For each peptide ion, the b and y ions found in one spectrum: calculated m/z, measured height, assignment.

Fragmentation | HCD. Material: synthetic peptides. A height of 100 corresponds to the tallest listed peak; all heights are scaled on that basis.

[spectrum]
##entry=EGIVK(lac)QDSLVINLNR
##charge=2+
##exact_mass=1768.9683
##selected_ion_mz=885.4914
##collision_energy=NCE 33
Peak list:
175.1190  17 = y_1
187.0713  26 = b_2
289.1619  11 = y_2
300.1554  50 = b_3
399.2238  9 = b_4
402.2459  11 = y_3
516.2889  45 = y_4
599.3399  5 = b_5
629.3729  45 = y_5
686.3832  3 = y_11 2+
727.3985  2 = b_6
728.4413  33 = y_6
841.5254  19 = y_7
928.5574  53 = y_8
929.4575  2 = b_8
1043.5844  70 = y_9
1141.6100  2 = b_10
1171.6429  100 = y_10
1371.7590  75 = y_11
1470.8275  18 = y_12

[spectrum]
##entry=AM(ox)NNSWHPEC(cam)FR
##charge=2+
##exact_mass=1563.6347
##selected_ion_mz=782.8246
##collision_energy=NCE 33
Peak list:
175.1190  100 = y_1
219.0798  56 = b_2
322.1874  39 = y_2
333.1227  24 = b_3
447.1656  22 = b_4
534.1977  34 = b_5
857.3359  34 = b_7
1083.4313  19 = b_9

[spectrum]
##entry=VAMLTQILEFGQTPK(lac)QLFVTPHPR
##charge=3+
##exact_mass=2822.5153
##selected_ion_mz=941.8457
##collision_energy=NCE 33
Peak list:
171.1128  45 = b_2
175.1190  37 = y_1
272.1717  46 = y_2
302.1533  53 = b_3
506.2834  84 = y_4
607.3311  54 = y_5
644.3436  18 = b_6
696.3933  22 = y_11 2+
706.3995  30 = y_6
853.4679  61 = y_7
966.5519  39 = y_8
977.5127  15 = y_16 2+
1034.0547  14 = y_17 2+
1094.6106  37 = y_9
1391.7794  100 = y_11
1492.8270  17 = y_12
1677.9071  19 = y_14
1824.9756  14 = y_15

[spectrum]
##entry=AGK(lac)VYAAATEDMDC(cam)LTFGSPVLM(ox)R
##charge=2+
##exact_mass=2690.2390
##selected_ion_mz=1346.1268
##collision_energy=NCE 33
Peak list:
175.1190  31 = y_1
329.1819  100 = b_3
428.2504  18 = b_4
631.3596  31 = y_5
662.3508  11 = b_6
718.3916  11 = y_6
775.4131  14 = y_7
804.4250  9 = b_8
922.4815  20 = y_8
1023.5292  11 = y_9

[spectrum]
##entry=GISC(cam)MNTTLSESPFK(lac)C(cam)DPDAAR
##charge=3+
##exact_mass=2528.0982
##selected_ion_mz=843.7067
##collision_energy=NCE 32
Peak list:
171.1128  20 = b_2
175.1190  26 = y_1
246.1561  8 = y_2
258.1448  5 = b_3
265.1401  1 = y_5 2+
317.1932  22 = y_3
432.2201  4 = y_4
502.7269  2 = y_8 2+
529.2729  100 = y_5
549.2159  1 = b_5
576.2611  1 = y_9 2+
644.2998  34 = y_6
764.3066  1 = b_7
804.3305  3 = y_7
832.8829  1 = y_14 2+
863.3948  5 = b_15 2+
865.3542  6 = b_8
943.4101  1 = b_16 2+
990.9520  2 = y_17 2+
1106.9634  1 = b_19 2+
1136.4875  1 = y_19 2+
1151.5150  1 = y_9
1248.5677  5 = y_10
1378.5978  1 = b_13
1765.8062  1 = y_15

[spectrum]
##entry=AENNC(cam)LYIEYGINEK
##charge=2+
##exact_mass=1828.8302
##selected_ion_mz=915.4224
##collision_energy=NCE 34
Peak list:
147.1128  30 = y_1
201.0870  34 = b_2
276.1554  23 = y_2
315.1299  16 = b_3
390.1983  75 = y_3
429.1729  31 = b_4
503.2824  13 = y_4
560.3038  82 = y_5
589.2035  19 = b_5
723.3672  94 = y_6
852.4098  86 = y_7
965.4938  80 = y_8
1128.5571  100 = y_9
1241.6412  40 = y_10
1401.6719  17 = y_11

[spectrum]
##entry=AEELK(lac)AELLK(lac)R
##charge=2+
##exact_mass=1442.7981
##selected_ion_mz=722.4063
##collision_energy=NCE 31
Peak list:
175.1190  74 = y_1
201.0870  74 = b_2
322.1685  3 = b_5 2+
330.1296  57 = b_3
375.2350  23 = y_2
401.2451  2 = y_6 2+
422.2083  5 = b_7 2+
488.3191  19 = y_3
501.3031  4 = y_7 2+
601.4032  23 = y_4
643.3297  15 = b_5
730.4457  64 = y_5
801.4828  100 = y_6
956.4935  6 = b_8
1001.5990  44 = y_7
1069.5775  2 = b_9
1114.6830  11 = y_8
1243.7256  6 = y_9